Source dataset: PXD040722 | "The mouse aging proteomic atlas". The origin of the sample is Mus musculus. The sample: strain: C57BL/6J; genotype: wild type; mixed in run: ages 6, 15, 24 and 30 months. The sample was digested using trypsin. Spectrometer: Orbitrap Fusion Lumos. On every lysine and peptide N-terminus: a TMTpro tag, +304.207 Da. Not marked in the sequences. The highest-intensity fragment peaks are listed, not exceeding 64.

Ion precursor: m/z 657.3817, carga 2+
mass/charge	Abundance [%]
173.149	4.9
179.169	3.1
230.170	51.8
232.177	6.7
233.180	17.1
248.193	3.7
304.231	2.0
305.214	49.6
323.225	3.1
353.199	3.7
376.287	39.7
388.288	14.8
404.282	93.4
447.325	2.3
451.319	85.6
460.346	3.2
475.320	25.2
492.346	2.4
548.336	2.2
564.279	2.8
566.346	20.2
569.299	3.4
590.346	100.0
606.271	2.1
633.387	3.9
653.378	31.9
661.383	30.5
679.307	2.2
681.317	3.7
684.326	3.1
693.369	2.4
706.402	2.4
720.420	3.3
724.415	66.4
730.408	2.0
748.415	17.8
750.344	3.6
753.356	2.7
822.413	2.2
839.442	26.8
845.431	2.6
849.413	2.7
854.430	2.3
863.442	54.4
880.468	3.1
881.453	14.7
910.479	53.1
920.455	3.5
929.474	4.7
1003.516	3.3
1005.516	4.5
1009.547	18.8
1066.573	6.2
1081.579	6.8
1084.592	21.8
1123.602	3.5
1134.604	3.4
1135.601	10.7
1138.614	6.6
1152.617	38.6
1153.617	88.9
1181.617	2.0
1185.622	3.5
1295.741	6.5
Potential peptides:
1. VADASDK (confidence 99%)
Modified residues: only the fixed ones | Chemical formula: C44[13C]14H98N10[15N]4O19 | Theoretical neutral mass: 1312.7484 Da | Share of listed intensity explained: 64% | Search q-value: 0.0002 | Species: Mus musculus | Observed mass: 1312.749 Da
Peak identities:
451.319  y1+
566.346  y2+
653.378  y3+
724.415  y4+
839.442  y5+
910.479  y6+
404.282  b1+
475.320  b2+
590.346  b3+
661.383  b4+
748.415  b5+
863.442  b6+
548.336  y2-H2O+
706.402  y4-H2O+
822.413  y5-NH3+
730.408  b5-H2O+
845.431  b6-H2O+
376.287  a1+
447.325  a2+
633.387  a4+
720.420  a5+
305.214  intact tag